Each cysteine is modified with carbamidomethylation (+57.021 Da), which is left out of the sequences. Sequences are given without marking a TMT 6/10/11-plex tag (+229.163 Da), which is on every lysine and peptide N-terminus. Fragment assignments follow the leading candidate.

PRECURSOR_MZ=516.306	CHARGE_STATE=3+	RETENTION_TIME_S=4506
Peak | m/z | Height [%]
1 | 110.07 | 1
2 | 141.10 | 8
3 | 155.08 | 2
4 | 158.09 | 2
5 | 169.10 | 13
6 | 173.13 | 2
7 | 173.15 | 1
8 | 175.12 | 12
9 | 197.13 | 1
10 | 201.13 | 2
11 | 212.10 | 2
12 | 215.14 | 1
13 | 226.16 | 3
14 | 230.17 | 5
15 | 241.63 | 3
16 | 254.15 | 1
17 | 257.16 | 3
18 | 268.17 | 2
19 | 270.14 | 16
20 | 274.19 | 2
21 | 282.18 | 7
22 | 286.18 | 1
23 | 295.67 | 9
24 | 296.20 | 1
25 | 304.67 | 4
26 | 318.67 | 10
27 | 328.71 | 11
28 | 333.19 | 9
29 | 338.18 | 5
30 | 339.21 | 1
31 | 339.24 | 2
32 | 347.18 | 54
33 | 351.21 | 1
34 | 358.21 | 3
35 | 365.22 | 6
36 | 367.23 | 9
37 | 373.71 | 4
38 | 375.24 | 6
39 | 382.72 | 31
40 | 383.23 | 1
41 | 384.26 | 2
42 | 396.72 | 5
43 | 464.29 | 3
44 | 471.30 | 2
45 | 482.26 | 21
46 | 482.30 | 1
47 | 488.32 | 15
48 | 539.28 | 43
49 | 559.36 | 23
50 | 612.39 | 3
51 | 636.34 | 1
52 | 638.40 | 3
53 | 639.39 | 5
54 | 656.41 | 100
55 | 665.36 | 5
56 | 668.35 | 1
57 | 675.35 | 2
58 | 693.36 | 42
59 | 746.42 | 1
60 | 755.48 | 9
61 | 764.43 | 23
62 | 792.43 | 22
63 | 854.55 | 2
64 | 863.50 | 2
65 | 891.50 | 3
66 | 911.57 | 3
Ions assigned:
175.12,y1 +R
274.19,y2 +V
375.24,y3 +T
488.32,y4 +L
559.36,y5 +A
656.41,y6 +P
328.71,y6(2+)
755.48,y7 +V
854.55,y8 +V
911.57,y9 +G
367.23,b1 +H
482.26,b2 +D
241.63,b2(2+)
539.28,b3 +G
270.14,b3(2+)
636.34,b4 +P
318.67,b4(2+)
693.36,b5 +G
347.18,b5(2+)
792.43,b6 +V
396.72,b6(2+)
891.50,b7 +V
158.09,y1-17
257.16,y2-17
358.21,y3-17
471.30,y4-17
638.40,y6-18
639.39,y6-17
675.35,b5-18
338.18,b5-18(2+)
339.24,a1
665.36,a5
764.43,a6
863.50,a7
141.10,internal PA-28
155.08,internal GP
169.10,internal PA
173.13,internal TV-28
197.13,internal VP
201.13,internal TV
212.10,internal GPG
215.14,internal LT
254.15,internal PGV
268.17,internal VPA
282.18,internal PAL
286.18,internal ALT
296.20,internal VVP
383.23,internal PALT
482.30,internal PALTV
110.07,H immonium
230.17,tag ion
Assignment: HDGPGVVPALTVR - 0.99
Chemical formula: C66[13C]4H116N19[15N]O19
Monoisotopic mass: 1545.8830 Da
Share of listed intensity explained: 87%
Cleavages seen: 12 of 12
Source protein: Molybdopterin oxidoreductase (Dhaf_3471, B8FQ28)
Organism: Desulfitobacterium hafniense
Order not shown by the fragments: none

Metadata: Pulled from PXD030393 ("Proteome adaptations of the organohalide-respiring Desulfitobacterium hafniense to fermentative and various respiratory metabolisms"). Material from Desulfitobacterium hafniense DCB-2 was analysed. Recorded for this sample: strain: DCB-2; material: cells; extract: OFF-Gel peptide fraction; fraction: 10. The digest was prepared with trypsin. Instrument: Orbitrap Fusion Lumos; fragmentation: HCD.